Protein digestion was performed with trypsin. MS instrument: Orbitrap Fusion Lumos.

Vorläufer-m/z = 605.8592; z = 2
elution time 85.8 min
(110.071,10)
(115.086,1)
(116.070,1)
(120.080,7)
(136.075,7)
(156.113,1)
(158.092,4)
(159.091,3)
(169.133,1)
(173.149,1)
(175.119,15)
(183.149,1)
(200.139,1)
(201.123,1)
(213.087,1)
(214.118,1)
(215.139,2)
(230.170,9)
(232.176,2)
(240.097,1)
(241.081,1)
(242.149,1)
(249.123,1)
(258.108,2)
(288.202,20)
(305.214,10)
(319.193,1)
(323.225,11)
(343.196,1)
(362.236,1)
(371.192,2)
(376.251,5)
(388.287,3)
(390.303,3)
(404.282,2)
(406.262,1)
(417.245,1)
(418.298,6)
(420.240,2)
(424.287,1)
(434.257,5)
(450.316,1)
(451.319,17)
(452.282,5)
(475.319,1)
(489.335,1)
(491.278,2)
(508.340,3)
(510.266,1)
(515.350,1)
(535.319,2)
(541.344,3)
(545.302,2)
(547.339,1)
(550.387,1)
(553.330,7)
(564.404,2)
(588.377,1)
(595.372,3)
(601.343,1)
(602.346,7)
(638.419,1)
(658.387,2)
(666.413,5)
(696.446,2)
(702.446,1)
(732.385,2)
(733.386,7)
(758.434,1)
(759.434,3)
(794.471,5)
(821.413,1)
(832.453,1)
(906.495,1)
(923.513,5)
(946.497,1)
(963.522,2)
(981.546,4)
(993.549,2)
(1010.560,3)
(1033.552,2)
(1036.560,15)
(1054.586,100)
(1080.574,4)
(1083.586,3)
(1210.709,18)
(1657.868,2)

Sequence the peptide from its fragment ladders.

Precursor m/z 605.8592, charge 2+, neutral mass 1209.704 Da.

The y-ion series, read from the C-terminus, with a start of 19.018 (water plus a proton):
y1 175.119: +156.101 = R
y2 288.202: +113.083 = L/I
y3 417.245: +129.043 = E
y4 545.302: +128.057 = Q
y5 658.387: +113.085 = L/I
y6 759.434: +101.047 = T
From the end of the y ladder to the whole peptide (MH+): 451.28 = F with the terminal +304.21

b ladder, starting at 1.007 for a proton, read from the N-terminus:
b1 452.282: +451.275 = F with the terminal +304.21
b2 553.330: +101.048 = T
b3 666.413: +113.083 = L/I
b4 794.471: +128.058 = Q
b5 923.513: +129.042 = E
Subtract the last b ion from the whole peptide (MH+, less water): 269.19 = possibly L/I + R (order not shown)

The peptide matched here is [TMTpro]-FTLQELR; its mass is calculated as 1209.704 Da. The steps do not tell L from I, so the letters chosen there are not shown by the ladders.

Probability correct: 0.99
Ion assignments: 175.119 -> y1, 288.202 -> y2, 417.245 -> y3, 545.302 -> y4, 658.387 -> y5, 759.434 -> y6, 452.282 -> b1, 553.330 -> b2, 666.413 -> b3, 794.471 -> b4, 923.513 -> b5, 158.092 -> y1-17, 535.319 -> b2-18, 906.495 -> b5-17, 424.287 -> a1, 638.419 -> a3, 1210.709 -> precursor, 343.196 -> internal-TLQ, 371.192 -> internal-LQE, 120.080 -> Imm-F, 305.214 -> intact tag
Further peaks fit a co-eluting peptide: [TMTpro]-APEMVNLYSGK[TMTpro], charge 3, m/z 606.34; its peaks: 451.319 -> y1, 508.340 -> y2, 595.372 -> y3, 602.346 -> b3, 733.386 -> b4, 758.434 -> y4, 832.453 -> b5, 946.497 -> b6